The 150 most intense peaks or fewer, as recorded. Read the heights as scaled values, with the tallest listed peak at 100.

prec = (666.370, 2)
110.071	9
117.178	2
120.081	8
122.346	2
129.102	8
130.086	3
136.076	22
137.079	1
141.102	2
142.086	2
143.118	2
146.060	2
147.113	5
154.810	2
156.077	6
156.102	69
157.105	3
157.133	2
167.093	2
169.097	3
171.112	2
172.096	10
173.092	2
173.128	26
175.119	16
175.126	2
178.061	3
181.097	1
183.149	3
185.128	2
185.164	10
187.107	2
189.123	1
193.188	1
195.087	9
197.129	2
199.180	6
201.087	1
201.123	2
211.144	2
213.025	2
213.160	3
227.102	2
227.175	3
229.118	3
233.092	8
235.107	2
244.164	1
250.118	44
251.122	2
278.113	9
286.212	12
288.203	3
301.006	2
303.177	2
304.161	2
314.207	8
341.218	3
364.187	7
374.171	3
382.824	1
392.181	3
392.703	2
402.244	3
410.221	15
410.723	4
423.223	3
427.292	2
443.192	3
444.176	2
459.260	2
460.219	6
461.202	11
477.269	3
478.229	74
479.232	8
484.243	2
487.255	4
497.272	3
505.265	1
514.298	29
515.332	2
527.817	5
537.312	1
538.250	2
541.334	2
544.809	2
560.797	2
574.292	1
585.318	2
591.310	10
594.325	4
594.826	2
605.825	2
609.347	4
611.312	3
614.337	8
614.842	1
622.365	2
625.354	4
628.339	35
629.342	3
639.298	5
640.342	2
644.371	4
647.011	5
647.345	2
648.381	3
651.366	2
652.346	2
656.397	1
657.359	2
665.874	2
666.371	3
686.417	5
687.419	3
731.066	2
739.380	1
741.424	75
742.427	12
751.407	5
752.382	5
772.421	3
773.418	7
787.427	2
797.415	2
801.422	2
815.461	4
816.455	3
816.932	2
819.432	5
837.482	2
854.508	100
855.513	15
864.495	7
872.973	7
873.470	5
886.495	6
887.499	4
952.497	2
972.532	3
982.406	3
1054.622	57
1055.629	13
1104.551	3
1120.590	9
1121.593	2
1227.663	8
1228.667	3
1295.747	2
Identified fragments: 136.076 = Y immonium, 137.079 = Y immonium M+1, 175.119 = y1, 183.149 = int PI-28, 199.180 = int II-28, 211.144 = int PI, 227.175 = int II, 250.118 = a2, 251.122 = a2 M+1, 278.113 = b2, 286.212 = int K[Lactyl]I-28, 304.161 = y2, 314.207 = int K[Lactyl]I, 341.218 = int IIN, 364.187 = int YK[Lactyl], 427.292 = int K[Lactyl]II, 460.219 = b3-18, 461.202 = b3-17, 477.269 = int YK[Lactyl]I, 478.229 = b3, 479.232 = b3 M+1, 497.272 = y4-17, 514.298 = y4, 527.817 = y8^2+, 541.334 = int K[Lactyl]IIN, 591.310 = b4, 609.347 = y9^2+, 611.312 = y5-17, 628.339 = y5, 629.342 = y5 M+1, 657.359 = precursor-18^2+, 666.371 = precursor^2+, 741.424 = y6, 742.427 = y6 M+1, 837.482 = y7-17, 854.508 = y7, 855.513 = y7 M+1, 1054.622 = y8, 1055.629 = y8 M+1
Best match: NYK[Lactyl]IINPIER (90%)
Modifications: lactylation on K3
Calculated mass: 1330.7245 Da
Explained intensity: 57%
Measured neutral mass: 1330.725 Da

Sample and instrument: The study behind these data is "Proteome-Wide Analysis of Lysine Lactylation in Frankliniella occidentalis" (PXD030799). The sample was sourced from Frankliniella sp. BIOUG14947-G11. Survey of lysine lactylation across the proteome of the western flower thrips, a vector of plant viruses. Whole thrips proteins were digested and lactylated peptides were enriched with an anti-lactyllysine antibody; there are no experimental groups. Experimental condition: material: whole insect; extract: anti-lactyllysine immunoaffinity enrichment. Protease used: trypsin. Instrument used: Q Exactive HF. Fragmentation used: HCD.